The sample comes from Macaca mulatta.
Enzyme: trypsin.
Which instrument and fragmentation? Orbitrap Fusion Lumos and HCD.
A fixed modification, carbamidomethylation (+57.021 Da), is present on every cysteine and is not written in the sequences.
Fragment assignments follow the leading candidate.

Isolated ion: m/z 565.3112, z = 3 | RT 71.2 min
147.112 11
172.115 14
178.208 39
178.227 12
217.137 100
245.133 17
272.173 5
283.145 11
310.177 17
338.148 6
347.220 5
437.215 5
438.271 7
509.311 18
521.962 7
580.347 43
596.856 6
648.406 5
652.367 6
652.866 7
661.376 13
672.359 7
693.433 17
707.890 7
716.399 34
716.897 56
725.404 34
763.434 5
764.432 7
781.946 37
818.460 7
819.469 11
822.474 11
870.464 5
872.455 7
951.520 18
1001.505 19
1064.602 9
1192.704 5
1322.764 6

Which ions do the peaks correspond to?
y(1) (147.112) | y(2) (310.177) | y(3) (438.271) | y(4) (509.311) | y(5) (580.347) | y(6) (693.433) | y(6) 2+ (347.220) | y(7) (822.474) | y(8) (951.520) | y(9) (1064.602) | y(10) (1192.704) | y(10) 2+ (596.856) | y(11) 2+ (661.376) | y(12) 2+ (725.404) | y(13) 2+ (781.946) | b(2) (245.133) | b(7) (872.455) | b(8) (1001.505) | y(11)-H2O 2+ (652.367) | y(11)-NH3 2+ (652.866) | y(12)-H2O 2+ (716.399) | y(12)-NH3 2+ (716.897) | a(2) (217.137)

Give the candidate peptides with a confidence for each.
MLQEKIEEIAAKYK [0.99]

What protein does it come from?
Complement C5 (C5, F7GHV1), residues 678 to 691.

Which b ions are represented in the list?
b2, b7 and b8.

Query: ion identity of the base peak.
Assignment for m/z 217.137: a(2), i.e. the first 2 residues (ML), charge 1+, minus CO.

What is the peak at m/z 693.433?
The annotation at m/z 693.433 is y(6), which stands for the last 6 residues (IAAKYK), charge 1+.